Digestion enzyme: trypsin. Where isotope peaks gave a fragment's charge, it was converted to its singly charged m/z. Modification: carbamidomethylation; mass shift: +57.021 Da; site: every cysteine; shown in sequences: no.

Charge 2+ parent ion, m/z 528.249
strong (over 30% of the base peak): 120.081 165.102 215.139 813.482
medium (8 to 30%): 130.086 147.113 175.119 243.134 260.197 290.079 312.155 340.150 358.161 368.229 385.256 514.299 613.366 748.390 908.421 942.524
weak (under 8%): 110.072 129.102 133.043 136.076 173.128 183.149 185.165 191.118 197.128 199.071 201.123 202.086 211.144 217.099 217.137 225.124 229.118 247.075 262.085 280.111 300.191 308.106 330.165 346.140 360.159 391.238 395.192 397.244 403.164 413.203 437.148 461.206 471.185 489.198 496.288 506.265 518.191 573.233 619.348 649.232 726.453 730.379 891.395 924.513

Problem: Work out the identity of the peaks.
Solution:
| m/z | ion |
|---|---|
| 147.113 | y1 +K |
| 260.197 | y2 +I |
| 391.238 | y3 +M |
| 506.265 | y4 +D |
| 619.348 | y5 +I |
| 748.390 | y6 +E |
| 908.421 | y7 +C |
| 308.106 | b2 +FC |
| 437.148 | b3 +E |
| 129.102 | y1-H2O |
| 130.086 | y1-NH3 |
| 730.379 | y6-H2O |
| 891.395 | y7-NH3 |
| 280.111 | a2 |
| 340.150 | internal-EID-H2O |
| 358.161 | internal-EID |
| 360.159 | internal-IDM |
| 403.164 | internal-CEI |
| 489.198 | internal-EIDM |
| 518.191 | internal-CEID |
| 120.081 | F immonium |
| 133.043 | C(cam) immonium |

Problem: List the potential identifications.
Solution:
1. FCEIDMIK: 0.99

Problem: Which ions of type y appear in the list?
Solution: y1, y2, y3, y4, y5, y6 and y7.